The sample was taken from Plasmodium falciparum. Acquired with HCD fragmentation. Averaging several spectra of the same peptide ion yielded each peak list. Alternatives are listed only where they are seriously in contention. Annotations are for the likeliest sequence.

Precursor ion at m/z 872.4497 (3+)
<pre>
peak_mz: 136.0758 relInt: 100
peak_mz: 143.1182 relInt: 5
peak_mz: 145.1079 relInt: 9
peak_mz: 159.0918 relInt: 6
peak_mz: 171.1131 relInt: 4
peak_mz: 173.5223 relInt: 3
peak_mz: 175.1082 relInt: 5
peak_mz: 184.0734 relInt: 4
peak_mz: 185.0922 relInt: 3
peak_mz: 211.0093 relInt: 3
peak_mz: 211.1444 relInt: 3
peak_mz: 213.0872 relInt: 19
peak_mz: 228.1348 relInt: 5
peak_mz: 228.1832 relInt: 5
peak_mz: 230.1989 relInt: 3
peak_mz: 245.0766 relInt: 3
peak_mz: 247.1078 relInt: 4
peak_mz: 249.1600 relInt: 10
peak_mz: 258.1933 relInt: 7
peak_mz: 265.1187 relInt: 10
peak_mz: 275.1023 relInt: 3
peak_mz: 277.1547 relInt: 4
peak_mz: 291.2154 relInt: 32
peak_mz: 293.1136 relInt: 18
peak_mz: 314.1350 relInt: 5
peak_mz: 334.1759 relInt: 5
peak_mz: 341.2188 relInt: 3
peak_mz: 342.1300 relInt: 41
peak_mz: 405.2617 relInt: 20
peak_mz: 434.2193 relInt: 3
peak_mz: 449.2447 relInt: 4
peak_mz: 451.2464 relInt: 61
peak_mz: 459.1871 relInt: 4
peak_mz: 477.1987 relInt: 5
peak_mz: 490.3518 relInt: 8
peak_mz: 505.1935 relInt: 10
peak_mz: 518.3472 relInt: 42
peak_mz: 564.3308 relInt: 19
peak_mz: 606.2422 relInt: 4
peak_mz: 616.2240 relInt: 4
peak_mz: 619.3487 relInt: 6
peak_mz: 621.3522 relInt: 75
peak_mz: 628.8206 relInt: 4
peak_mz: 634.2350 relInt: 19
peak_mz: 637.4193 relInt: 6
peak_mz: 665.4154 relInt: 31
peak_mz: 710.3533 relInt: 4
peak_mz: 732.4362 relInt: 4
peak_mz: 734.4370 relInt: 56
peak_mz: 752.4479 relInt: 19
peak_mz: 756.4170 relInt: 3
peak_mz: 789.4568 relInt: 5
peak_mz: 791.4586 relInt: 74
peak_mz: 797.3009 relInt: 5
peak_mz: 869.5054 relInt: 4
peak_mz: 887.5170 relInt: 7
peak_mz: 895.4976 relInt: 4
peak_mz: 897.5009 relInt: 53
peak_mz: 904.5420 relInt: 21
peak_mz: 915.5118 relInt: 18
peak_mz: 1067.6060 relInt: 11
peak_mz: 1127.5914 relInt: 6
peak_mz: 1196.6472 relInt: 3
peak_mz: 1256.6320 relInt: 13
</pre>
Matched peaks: 291.2154: y1 +K(itraq4), 451.2464: y2 +C(cam), 564.3308: y3 +I, 621.3522: y4 +G, 734.4370: y5 +L, 791.4586: y6 +G, 904.5420: y7 +L, 1067.6060: y8 +Y, 1196.6472: y9 +E, 258.1933: b1 +(itraq4)-I, 405.2617: b2 +F, 518.3472: b3 +I, 665.4154: b4 +F, 752.4479: b5 +S, 915.5118: b6 +Y, 1127.5914: b8 +PD, 1256.6320: b9 +E, 434.2193: y2-NH3, 887.5170: y7-NH3, 897.5009: b6-H2O, 230.1989: a1, 490.3518: a3, 637.4193: a4, 143.1182: LG-CO internal, 171.1131: LG internal, 185.0922: PD-CO internal, 213.0872: PD internal, 228.1348: GLG internal, 245.0766: DE internal, 249.1600: YL-CO internal, 265.1187: EY-CO internal, 275.1023: EY-H2O internal, 277.1547: YL internal, 293.1136: EY internal, 334.1759: YLG internal, 341.2188: LGLG internal, 342.1300: PDE internal, 505.1935: YPDE internal, 634.2350: PDEYE internal, 797.3009: PDEYEY internal, 136.0758: Y immonium, 145.1079: cleaved tag
Call: (itraq4)-IFIFSYPDEYEYLGLGIC(cam)K(itraq4) (almost certain, 99%)
Explained intensity: 90%
Order not fixed by the main ion series: P7-D8